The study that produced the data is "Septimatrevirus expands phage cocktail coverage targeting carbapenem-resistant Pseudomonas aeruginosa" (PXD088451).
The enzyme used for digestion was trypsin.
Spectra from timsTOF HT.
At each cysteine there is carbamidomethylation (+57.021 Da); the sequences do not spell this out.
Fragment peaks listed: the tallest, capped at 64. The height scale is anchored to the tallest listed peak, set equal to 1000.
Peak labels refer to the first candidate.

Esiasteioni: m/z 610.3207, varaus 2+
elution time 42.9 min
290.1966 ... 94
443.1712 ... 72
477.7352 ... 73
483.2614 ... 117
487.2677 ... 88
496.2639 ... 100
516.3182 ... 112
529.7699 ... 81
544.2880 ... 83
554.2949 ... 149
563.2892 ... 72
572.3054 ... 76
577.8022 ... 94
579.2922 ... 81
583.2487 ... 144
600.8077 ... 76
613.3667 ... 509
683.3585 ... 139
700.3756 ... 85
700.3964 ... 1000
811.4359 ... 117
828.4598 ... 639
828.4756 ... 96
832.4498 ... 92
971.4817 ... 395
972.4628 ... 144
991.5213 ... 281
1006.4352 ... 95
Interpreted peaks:
mz,ion
496.26,y9++
516.32,y5+
544.29,y10-NH3++
613.37,y6+
700.40,y7+
811.44,y8-NH3+
828.46,y8+
991.52,y9+
Shortlist:
1) DLYQSPQVAAK (prob. 0.99)
Modifications: none
Calculated monoisotopic mass: 1218.6245 Da
Error: +2.0 ppm
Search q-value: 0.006